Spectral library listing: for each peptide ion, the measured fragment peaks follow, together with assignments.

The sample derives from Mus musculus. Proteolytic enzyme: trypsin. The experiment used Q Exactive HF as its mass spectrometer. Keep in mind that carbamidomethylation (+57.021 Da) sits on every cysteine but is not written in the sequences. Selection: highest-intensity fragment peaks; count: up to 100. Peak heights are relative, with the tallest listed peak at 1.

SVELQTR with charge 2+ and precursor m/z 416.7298
58.066 0.021
60.048 0.086
70.066 0.144
71.563 0.029
72.081 0.223 = imm(V)
74.061 0.038 = imm(T)
81.056 0.032
84.069 0.157
86.097 0.521 = imm(L/I)
87.058 0.103
88.040 0.042
89.060 0.047
90.948 0.020
97.065 0.044
99.052 0.063
101.071 0.046 = imm(Q)
102.055 0.062 = imm(E)
103.040 0.023
104.071 0.032
110.072 0.049
111.044 0.036
113.096 0.034
114.091 0.042
115.075 0.038
116.070 0.047
120.081 0.089
123.081 0.023
129.097 0.239
130.071 0.044
133.076 0.054
136.076 0.120
139.075 0.018
140.143 0.028
147.114 0.032
148.061 0.029
155.070 0.036
157.114 0.050
159.110 1.000 = a2
160.117 0.039
169.085 0.018
171.128 0.043
173.076 0.085
175.119 0.136 = y1
175.977 0.052
177.049 0.042
185.128 0.051
185.998 0.068
187.108 0.346 = b2
189.123 0.095
189.992 0.024
197.129 0.048
198.007 0.209
199.182 0.018
201.124 0.112 = int. VE-CO
201.994 0.018
203.023 0.043
204.008 0.038
211.130 0.040
215.124 0.074
217.082 0.024
221.032 0.019
225.124 0.028
228.008 0.033
229.118 0.068 = int. VE
230.023 0.093
233.115 0.028
239.149 0.019
241.016 0.022
242.023 0.034
244.166 0.039
247.127 0.021
253.120 0.026
256.166 0.053
274.174 0.022
276.167 0.050 = y2
287.040 0.022
288.203 0.026
298.140 0.020 = b3-H2O
299.139 0.116
313.690 0.019
316.153 0.030 = b3
336.692 0.021
339.962 0.031
345.154 0.032
345.692 0.020
357.973 0.064
361.186 0.021
367.181 0.021
383.984 0.019
386.703 0.020
387.196 0.019 = y3-NH3
394.208 0.038
398.151 0.021
399.155 0.048
400.989 0.017
404.225 0.088 = y3
517.309 0.167 = y4
556.382 0.019
628.341 0.022 = y5-H2O
646.351 0.269 = y5
Conf.: 90%